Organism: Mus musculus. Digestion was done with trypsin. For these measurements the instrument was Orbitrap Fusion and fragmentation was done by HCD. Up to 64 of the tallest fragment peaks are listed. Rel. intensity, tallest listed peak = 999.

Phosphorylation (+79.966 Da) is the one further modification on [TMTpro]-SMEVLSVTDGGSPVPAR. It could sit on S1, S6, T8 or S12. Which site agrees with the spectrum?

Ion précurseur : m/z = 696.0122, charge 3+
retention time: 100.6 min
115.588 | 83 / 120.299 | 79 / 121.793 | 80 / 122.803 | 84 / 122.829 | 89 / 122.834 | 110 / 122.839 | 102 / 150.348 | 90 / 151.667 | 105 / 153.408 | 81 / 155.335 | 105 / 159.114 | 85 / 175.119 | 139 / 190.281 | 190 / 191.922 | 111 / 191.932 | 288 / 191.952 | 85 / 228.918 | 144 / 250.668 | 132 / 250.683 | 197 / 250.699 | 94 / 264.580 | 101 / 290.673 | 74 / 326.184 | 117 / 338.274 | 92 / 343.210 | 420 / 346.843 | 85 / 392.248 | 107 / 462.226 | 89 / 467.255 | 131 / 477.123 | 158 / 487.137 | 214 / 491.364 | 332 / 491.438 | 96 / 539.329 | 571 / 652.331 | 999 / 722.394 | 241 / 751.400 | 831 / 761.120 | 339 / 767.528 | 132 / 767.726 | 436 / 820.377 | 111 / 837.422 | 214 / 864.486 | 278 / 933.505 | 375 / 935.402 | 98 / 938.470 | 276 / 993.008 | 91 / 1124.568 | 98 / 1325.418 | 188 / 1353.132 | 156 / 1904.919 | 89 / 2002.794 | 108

Evidence: y(8) at 820.377 and y(9) at 935.402. Fits S12. Does not fit T8. Supporting ion data: y(8) at 820.377 and y(9) at 935.402. Fit: S12, not S6. The assignment to S12 agrees with b(3) at 652.331, b(4) at 751.400 and b(5) at 864.486, while the assignment to S1 does not. The modification is placed on S12, which gives [TMTpro]-SMEVLSVTDGGS[Phospho]PVPAR.

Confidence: confident
Ion assignments:
y(1) 175.12
y(3) 343.21
y(5) 539.33
y(8) 820.38
y(9) 935.40
b(1) 392.25
b(3) 652.33
b(4) 751.40
b(5) 864.49
y(3)-NH3 326.18
y(8)-H3PO4 722.39
y(9)-H3PO4 837.42
y(10)-H3PO4 938.47
y(12)-H3PO4 1124.57
b(6)-H2O 933.51